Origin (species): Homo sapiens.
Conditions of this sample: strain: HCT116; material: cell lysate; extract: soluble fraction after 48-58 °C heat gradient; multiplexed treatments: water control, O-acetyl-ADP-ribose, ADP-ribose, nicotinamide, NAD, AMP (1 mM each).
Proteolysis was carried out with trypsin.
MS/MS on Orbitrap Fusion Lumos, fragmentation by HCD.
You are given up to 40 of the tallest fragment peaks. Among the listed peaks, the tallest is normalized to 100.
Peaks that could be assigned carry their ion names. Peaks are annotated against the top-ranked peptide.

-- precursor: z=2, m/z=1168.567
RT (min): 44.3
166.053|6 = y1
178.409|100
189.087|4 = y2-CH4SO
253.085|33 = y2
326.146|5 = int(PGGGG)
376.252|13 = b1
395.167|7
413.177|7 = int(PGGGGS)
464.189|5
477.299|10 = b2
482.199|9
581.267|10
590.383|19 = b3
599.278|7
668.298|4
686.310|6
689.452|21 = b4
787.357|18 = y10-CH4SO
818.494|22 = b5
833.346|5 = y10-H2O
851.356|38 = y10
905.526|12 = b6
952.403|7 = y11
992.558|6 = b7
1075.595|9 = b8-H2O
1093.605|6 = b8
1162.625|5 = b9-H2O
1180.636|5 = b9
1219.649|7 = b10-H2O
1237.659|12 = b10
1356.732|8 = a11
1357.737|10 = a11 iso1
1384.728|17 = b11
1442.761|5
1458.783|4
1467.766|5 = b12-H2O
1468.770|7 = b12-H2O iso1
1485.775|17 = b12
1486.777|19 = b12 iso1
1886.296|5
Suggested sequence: [TMTpro]-ATLVESSTSGFTPGGGGSSVSM[Oxidation]
Conf.: near certain
Formula: C91[13C]7H159N23[15N]2O38S | Monoisotopic mass: 2335.1174 Da | Intensity explained: 69% | Protein match: Nuclear autoantigenic sperm protein (NASP, P49321) | Measured neutral mass: 2335.119 Da | Termini: one end was not made by the enzyme